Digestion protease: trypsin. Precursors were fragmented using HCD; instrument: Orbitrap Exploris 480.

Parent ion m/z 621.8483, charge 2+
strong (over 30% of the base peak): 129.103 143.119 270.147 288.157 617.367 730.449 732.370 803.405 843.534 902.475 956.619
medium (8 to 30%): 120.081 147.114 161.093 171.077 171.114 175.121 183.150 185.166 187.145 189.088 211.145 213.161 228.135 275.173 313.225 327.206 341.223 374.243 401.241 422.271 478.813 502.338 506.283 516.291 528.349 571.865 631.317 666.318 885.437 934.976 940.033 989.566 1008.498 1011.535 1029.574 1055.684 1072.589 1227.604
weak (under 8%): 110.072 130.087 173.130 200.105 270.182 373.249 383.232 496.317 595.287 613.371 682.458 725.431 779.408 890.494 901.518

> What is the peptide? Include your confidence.
GIGIVATN(deam)GGNIR
Conf.: 99%

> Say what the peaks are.
175.121: y1
516.291: y5
631.317: y6
732.370: y7
803.405: y8
902.475: y9
1072.589: y11
171.114: b2
228.135: b3
341.223: b4
143.119: a2
313.225: a4
270.182: int. GIV

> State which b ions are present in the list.
b2, b3 and b4.

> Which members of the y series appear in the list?
y1, y5, y6, y7, y8, y9 and y11.